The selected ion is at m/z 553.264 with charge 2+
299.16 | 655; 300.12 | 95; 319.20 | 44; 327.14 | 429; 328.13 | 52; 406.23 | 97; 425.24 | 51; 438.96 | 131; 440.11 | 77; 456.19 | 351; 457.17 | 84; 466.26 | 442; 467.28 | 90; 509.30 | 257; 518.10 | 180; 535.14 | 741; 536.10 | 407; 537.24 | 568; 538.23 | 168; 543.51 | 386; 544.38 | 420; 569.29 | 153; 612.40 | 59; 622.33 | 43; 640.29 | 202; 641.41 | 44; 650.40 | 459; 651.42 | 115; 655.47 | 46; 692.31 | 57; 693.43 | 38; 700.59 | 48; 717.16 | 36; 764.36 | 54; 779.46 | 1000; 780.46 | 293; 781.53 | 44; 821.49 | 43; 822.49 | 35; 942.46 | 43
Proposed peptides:
1. YYELAFD[+57.0215]K (70%)
2. another sequence or form (30%)
Neutral mass: 1104.513 Da
Assignments: y2 +D[+57.0215]K 319.20; y3 +F 466.26; y4 +A 537.24; y5 +L 650.40; y6 +E 779.46; y7 +Y 942.46; b2 +YY 327.14; b3 +E 456.19; b4 +L 569.29; b5 +A 640.29; b5-H2O 622.33; a2 299.16; a5 612.40; precursor-H2O²⁺ 544.38; b3 iso1 457.17; y3 iso1 467.28; y4 iso1 538.23; b5 iso1 641.41; y5 iso1 651.42; y6 iso1 780.46

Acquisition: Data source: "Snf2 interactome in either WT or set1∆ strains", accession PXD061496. Taxon: Saccharomyces cerevisiae. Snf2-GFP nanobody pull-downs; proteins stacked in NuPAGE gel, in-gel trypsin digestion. Sample conditions: material: Snf2-GFP affinity purification; extract: GFP nanobody pull-down, in-gel trypsin digest. Digestion: trypsin. Acquired on Orbitrap Fusion. Fragments were measured at unit resolution, so match them within 0.5 m/z.